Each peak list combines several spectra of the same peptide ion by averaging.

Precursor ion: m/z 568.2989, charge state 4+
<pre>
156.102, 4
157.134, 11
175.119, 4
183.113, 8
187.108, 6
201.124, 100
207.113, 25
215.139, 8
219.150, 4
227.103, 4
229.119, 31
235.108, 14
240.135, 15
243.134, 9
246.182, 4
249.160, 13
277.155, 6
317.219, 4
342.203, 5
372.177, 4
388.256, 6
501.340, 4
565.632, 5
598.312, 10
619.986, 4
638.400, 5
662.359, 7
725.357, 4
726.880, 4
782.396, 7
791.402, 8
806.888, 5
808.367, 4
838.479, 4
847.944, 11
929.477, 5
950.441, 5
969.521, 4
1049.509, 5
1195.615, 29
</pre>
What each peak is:
ion	m/z
y2	246.18
y3	317.22
y4	388.26
y5	501.34
y6	638.40
y8	838.48
y9	969.52
y11	1195.62
y11(2+)	598.31
y12(2+)	662.36
y13(2+)	726.88
y14(2+)	791.40
y15(2+)	847.94
y15(3+)	565.63
y16(2+)	929.48
y16(3+)	619.99
b2	229.12
b3	342.20
y14-H2O(2+)	782.40
a2	201.12
internal AY-CO	207.11
internal LE-CO	215.14
internal PE	227.10
internal AY	235.11
internal LE	243.13
internal YL-CO	249.16
internal YL	277.16
internal LEE	372.18
Potential peptides: {"DLIAYLEEKPEMAEHLAAVK": "high"}
Chemical formula: C102H164N24O32S | Calculated monoisotopic mass: 2269.1664 Da | Share of listed intensity explained: 82% | Taxon: Escherichia coli

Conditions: Sample species: Escherichia coli. Fragmentation was done with HCD.